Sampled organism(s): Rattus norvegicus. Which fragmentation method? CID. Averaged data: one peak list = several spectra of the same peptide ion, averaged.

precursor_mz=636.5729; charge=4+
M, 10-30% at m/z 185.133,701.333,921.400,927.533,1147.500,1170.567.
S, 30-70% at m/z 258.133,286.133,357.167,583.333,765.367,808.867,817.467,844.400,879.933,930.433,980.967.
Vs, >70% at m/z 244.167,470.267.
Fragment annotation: 244.167 = y2, 286.133 = b3, 357.167 = b4, 470.267 = b5, 583.333 = b6, 765.367 = y13 2+, 808.867 = y14 2+, 817.467 = y7, 844.400 = y15 2+, 879.933 = y16 2+, 927.533 = b10, 930.433 = y17 2+, 980.967 = b19 2+, 1170.567 = y10
Call: DGIAIITTAASDMLSEHSFIPEPK [0.99]
Calculated monoisotopic mass: 2542.2625 Da
Explained intensity: 84%
Backbone bonds with an ion: 13 of 23